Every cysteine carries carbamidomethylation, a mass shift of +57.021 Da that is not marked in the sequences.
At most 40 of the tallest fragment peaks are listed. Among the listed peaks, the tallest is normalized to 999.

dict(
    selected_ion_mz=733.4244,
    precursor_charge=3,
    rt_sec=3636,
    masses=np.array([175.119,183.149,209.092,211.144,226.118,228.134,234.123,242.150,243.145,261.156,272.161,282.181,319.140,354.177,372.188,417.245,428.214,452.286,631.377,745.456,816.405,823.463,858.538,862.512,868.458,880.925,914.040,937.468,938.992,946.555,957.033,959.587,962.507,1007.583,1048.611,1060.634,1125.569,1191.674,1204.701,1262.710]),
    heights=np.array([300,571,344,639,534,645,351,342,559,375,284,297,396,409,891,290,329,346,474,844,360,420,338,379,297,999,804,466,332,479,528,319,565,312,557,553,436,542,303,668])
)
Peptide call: NKEPLIQIAMTTLGSKIVNK [very strong, 99%]
Matched intensity: 52%
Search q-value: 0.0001
Order not fixed by the main ion series: N1-K2, P4-Q7, G14-V18, N19-K20
Labelled peaks: {"PL-CO internal": 183.149, "PL internal": 211.144, "b2-NH3": 226.118, "IQ internal": 242.150, "b2": 243.145, "y2": 261.156, "TLG internal": 272.161, "b3-H2O": 354.177, "b3": 372.188, "PLIQ internal": 452.286, "y7": 745.456, "b7": 823.463, "y8": 858.538, "y17^2": 914.040, "y9": 959.587, "b9": 1007.583, "y10": 1060.634, "y11": 1191.674, "y12": 1262.710}

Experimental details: Taxonomy: Drosophila melanogaster. Conditions of this sample: material: ovary; genotype: transgenic Zucchini-TurboID; treatment: bait: Zucchini-TurboID; extract: streptavidin-enriched biotinylated peptides. The protein sample was treated with trypsin for digestion. Mass spectrometer Orbitrap Eclipse, fragmentation HCD.